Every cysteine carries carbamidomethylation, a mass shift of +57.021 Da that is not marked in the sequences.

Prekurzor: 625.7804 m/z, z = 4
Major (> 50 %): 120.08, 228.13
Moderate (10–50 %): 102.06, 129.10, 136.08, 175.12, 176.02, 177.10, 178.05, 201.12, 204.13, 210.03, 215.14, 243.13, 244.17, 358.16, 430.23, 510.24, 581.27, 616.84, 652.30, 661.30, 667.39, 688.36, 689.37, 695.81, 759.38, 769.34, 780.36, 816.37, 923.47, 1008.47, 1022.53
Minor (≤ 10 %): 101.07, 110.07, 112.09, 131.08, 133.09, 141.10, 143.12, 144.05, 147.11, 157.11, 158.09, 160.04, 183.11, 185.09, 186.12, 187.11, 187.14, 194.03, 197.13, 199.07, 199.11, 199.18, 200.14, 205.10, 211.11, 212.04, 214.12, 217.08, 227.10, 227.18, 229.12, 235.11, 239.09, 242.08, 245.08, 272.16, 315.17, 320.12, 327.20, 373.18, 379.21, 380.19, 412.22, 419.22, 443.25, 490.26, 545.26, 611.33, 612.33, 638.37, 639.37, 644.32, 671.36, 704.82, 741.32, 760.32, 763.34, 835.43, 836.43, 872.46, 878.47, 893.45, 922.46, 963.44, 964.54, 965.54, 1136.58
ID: TDRHPPCTLGDASEFGDVDPEGK
Conf.: 99%
Other candidates: -
Theoretical neutral mass: 2499.0972 Da
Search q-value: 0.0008
Observed mass: 2499.092 Da
Order not fixed by the main ion series: T1-D2, P5-A12, G16-D17, P20-E21
Assigned peaks:
ion	m/z
imm. E	102.06
imm. H	110.07
imm. R-NH3	112.09
imm. F	120.08
y1-H2O	129.10
y1	147.11
y2-H2O	186.12
y2-NH3	187.11
b2-H2O	199.07
y2	204.13
b2	217.08
internal-TLG	272.16
y3-H2O	315.17
internal-FGD	320.12
b3	373.18
y4-H2O	412.22
y4	430.23
b4	510.24
y5	545.26
y6	644.32
b12²⁺	661.30
b13-H2O²⁺	695.81
b13²⁺	704.82
b14²⁺	769.34
y8	816.37
y9	963.44

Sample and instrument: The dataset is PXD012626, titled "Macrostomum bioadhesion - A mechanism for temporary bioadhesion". Organism of origin: Macrostomum lignano. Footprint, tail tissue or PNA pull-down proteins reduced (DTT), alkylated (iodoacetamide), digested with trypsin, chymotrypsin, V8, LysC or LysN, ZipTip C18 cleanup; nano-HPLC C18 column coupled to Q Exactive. enzyme=trypsin. Fragmentation by HCD; spectra measured on Q Exactive.